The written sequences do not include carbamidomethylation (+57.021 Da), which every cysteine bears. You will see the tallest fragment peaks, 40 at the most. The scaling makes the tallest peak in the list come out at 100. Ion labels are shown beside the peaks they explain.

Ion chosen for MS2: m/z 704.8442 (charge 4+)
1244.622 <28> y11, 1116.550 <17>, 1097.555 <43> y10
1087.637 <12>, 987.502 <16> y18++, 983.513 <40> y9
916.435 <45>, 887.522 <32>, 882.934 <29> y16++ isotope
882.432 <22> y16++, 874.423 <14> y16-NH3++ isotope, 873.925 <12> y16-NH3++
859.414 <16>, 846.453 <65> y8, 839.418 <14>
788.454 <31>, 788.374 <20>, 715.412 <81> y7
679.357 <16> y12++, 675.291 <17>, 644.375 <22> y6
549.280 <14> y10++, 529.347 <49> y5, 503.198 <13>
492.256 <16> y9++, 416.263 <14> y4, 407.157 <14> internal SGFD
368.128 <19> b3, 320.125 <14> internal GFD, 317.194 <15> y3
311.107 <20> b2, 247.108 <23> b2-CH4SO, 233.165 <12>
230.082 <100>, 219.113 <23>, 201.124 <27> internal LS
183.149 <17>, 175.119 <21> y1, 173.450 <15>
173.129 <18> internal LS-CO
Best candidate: YM[Oxidation]GYKPSPLSGFDLFNHMADIVAAR (prob. 99%)
Molecular formula: C128H190N32O36S2; Monoisotopic mass: 2815.3462 Da; Precursor error: +0.5 ppm; Cleavages seen: 15 of 24; Source protein: R-phenyllactate dehydratase, medium subunit (fldB, D5RC20); Position in protein: 215-239; Taxon: Fusobacterium nucleatum; Precursor neutral mass: 2815.348 Da

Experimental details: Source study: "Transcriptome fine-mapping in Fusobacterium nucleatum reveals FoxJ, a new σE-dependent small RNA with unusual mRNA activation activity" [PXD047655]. Taxon: Fusobacterium nucleatum subsp. nucleatum ATCC 23726. The sample: strain: ATCC 23726; material: cells; genome: NZ_CP028109.1. The enzyme used for digestion was trypsin. Measured on Orbitrap Fusion (HCD).